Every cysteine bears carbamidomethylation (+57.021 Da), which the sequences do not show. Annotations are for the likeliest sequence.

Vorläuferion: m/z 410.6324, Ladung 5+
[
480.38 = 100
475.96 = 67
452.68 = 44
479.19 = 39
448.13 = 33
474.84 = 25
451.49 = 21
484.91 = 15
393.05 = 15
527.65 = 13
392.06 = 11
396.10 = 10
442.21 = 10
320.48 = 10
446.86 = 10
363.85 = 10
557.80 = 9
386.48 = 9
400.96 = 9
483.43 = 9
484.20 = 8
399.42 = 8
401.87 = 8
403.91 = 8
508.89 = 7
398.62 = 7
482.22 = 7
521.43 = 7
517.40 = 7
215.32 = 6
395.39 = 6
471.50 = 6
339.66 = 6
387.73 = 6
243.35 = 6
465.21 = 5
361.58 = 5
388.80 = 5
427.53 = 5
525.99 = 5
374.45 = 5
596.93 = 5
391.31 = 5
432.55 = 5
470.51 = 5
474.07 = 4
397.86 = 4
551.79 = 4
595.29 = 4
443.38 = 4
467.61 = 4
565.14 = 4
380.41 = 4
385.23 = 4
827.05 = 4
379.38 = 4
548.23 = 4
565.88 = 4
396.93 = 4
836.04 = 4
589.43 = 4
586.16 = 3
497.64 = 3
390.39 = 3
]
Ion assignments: y_3 +ILK(+6) 379.38, y_5^2+ +PY 320.48, y_6^2+ +S 363.85, y_9^2+ +VAH 517.40, y_14^3+ 527.65, b_12^3+ 442.21, b_15^3+ +SPY 557.80
Rank 1: IEILHGSEHVAHSPYILK(+6)
Probability correct: 99%
Modified residues: a heavy SILAC label on K18; Chemical formula: C88[13C]6H147N25O26; Cleavages seen: 5 of 17; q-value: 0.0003; Measured neutral mass: 2048.126 Da

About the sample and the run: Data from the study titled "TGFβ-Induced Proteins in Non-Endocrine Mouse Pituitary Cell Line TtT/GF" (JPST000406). Biological source: Mus musculus. The sample: strain: TtT/GF; material: cultured cells; silac mix: vehicle (light) and SB431542 TGFβ receptor I inhibitor (heavy); fraction: fraction 14. Proteins were subjected to digestion with trypsin. The instrument was LTQ Orbitrap. The fragment scans are low resolution (about ±0.5 m/z).